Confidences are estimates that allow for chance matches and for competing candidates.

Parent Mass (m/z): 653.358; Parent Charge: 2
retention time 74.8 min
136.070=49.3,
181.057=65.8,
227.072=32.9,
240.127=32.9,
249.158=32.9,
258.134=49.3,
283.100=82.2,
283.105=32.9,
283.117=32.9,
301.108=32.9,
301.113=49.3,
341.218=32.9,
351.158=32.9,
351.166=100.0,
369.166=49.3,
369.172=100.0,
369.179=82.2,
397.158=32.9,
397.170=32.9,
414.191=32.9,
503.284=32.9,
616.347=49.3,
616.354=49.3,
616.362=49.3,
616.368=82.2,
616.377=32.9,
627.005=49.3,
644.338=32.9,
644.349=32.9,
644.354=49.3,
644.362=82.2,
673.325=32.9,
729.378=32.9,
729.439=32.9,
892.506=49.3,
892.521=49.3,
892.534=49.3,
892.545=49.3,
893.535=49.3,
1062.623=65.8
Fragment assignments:
  503.28 y4
  616.37 y5
  729.44 y6
  892.52 y7
  1062.62 y9
  301.11 b3
  414.19 b4
  283.11 b3-H2O
  397.17 b4-NH3
  673.33 b6-NH3
  644.35 prec-H2O++
  341.22 int IIN
What it could be:
1. QDGIYIINLEK, secure
Mods: none
Elemental formula: C59H96N14O19
Monoisotopic mass: 1304.6976 Da
Share of listed intensity explained: 26%
Bond coverage: 6 of 10
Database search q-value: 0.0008
Protein match: Small ribosomal subunit protein uS2 (CHLREDRAFT_126059, A8IB25)
Residues: 38-48
Species: Chlamydomonas reinhardtii
Order not fixed by the main ion series: Q1-D2, N8-K11

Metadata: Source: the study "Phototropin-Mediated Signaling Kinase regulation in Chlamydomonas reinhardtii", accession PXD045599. The sample was sourced from Chlamydomonas reinhardtii. The proteins had been digested by trypsin. The experiment used TripleTOF 5600 as its mass spectrometer.